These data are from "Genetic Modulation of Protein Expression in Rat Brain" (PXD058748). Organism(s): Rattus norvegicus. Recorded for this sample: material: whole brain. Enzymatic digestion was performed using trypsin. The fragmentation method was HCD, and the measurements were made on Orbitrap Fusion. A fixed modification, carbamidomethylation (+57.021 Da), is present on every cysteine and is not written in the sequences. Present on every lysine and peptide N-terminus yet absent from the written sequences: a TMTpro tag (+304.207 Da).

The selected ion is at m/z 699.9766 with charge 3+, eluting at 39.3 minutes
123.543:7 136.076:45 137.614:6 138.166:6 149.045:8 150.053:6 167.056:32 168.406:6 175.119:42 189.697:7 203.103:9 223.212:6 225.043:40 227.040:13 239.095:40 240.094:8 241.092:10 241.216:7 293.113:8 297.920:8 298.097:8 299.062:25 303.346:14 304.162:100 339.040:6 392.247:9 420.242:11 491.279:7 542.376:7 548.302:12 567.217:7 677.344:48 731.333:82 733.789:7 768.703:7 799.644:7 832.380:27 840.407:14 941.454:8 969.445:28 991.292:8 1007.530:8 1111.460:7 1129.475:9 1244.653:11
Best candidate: DAGEYECHTPNTDER
ID confidence: 99%
Modified residues: only the fixed ones
Formula: C79[13C]7H129N23[15N]2O34S
Theoretical neutral mass: 2096.9030 Da
Precursor error: +2.4 ppm
Measured neutral mass: 2096.908 Da
Order not shown by the fragments: P10-D13
Identified fragments:
136.08: immonium Y
175.12: y1
293.11: int. EY
298.10: int. CH
304.16: y2
392.25: a1
420.24: b1
491.28: b2
548.30: b3
677.34: b4
731.33: y6
832.38: y7
840.41: b5
941.45: a6
969.45: b6
1129.48: b7